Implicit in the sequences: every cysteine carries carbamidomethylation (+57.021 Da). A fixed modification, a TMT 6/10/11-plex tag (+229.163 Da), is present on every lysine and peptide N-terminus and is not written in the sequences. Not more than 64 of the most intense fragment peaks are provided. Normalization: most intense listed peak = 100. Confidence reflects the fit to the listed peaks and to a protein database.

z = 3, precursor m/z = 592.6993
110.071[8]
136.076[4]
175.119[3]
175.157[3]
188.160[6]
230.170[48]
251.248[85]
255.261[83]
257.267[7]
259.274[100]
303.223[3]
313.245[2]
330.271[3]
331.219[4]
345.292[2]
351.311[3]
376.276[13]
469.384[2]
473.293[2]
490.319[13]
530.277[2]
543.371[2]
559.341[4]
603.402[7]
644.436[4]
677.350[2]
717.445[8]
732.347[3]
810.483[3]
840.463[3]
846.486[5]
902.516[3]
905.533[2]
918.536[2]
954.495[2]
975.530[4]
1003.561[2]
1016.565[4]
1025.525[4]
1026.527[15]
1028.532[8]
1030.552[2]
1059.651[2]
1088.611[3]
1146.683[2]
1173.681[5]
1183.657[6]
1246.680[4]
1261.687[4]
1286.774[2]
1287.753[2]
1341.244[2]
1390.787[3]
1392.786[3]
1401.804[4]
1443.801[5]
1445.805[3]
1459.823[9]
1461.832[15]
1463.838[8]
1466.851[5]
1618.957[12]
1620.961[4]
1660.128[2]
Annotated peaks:
  230.17 intact tag
  303.22 a1+
  331.22 b1+
  376.28 y1+
  473.29 y2-NH3+
  490.32 y2+
  603.40 y3+
  717.45 y4+
  846.49 y5+
  975.53 y6+
  1059.65 b5+
  1088.61 y7+
  1173.68 b6+
  1286.77 b7+
Rank 1: TKLEENLNK (prob. 0.90)
Modifications: only the fixed ones | Chemical formula: C70[13C]12H141N16[15N]3O23 | Theoretical neutral mass: 1775.0761 Da | Precursor mass error: -0.0 ppm | Explained intensity: 20% | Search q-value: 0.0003 | Protein: Tektin (MGAL_10B089700, A0A8B6FPY5) | Residues: 318-326 | Organism: Mytilus galloprovincialis | Neutral mass: 1775.076 Da | Residues whose order the peaks leave open: none

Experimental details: The specimen is from Mytilus galloprovincialis. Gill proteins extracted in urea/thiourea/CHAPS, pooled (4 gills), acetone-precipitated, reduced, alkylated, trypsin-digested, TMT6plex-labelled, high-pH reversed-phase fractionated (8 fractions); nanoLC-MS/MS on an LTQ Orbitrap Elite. Recorded for this sample: run type: fraction series; material: gills; mixed conditions: control, solvent control (acetone) and TDCPP 10 µg/L at 7 and 28 days; extract: high pH reversed-phase peptide fraction; fraction: fraction 5. Digest: trypsin. The data come from LTQ Orbitrap Elite.